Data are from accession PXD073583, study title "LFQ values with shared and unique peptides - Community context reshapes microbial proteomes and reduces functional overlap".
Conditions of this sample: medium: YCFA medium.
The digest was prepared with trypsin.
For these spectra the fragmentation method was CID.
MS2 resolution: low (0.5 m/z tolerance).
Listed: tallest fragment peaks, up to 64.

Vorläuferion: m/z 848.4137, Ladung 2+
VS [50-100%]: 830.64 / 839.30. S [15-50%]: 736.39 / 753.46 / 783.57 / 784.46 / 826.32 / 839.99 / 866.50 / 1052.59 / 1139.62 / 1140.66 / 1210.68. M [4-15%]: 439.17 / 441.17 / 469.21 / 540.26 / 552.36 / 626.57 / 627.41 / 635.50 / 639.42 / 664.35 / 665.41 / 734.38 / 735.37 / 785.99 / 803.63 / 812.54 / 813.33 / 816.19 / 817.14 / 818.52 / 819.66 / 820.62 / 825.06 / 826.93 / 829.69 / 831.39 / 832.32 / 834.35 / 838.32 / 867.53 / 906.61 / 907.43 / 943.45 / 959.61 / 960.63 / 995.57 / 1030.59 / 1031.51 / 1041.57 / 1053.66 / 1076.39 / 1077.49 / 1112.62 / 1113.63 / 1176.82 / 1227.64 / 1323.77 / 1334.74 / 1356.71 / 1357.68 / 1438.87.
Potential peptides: {"QEDLASGELNSITYR": "99%"}
Elemental formula: C71H114N20O28
Calculated monoisotopic mass: 1694.8111 Da
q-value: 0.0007
Source protein: Uncharacterized protein (SAMN02745229_02753, A0A1M5ZWW9)
Protein positions: 98-112
Organism: Butyrivibrio fibrisolvens
Observed mass: 1694.813 Da
Stretches of unproven order: Q1-E2, T13-R15
Fragment ions: y3 (439.17) | y4 (552.36) | y5 (639.42) | y6 (753.46) | y7 (866.50) | y8 (995.57) | y9 (1052.59) | y10 (1139.62) | y11 (1210.68) | y12 (1323.77) | y13 (1438.87) | b9 (943.45) | y6-H2O (735.37) | y6-NH3 (736.39) | b4-NH3 (469.21) | b5-NH3 (540.26) | b6-NH3 (627.41) | b8-H2O (812.54) | b8-NH3 (813.33) | precursor-H2O++ (839.30) | y7 13C (867.53) | y9 13C (1053.66) | y10 13C (1140.66)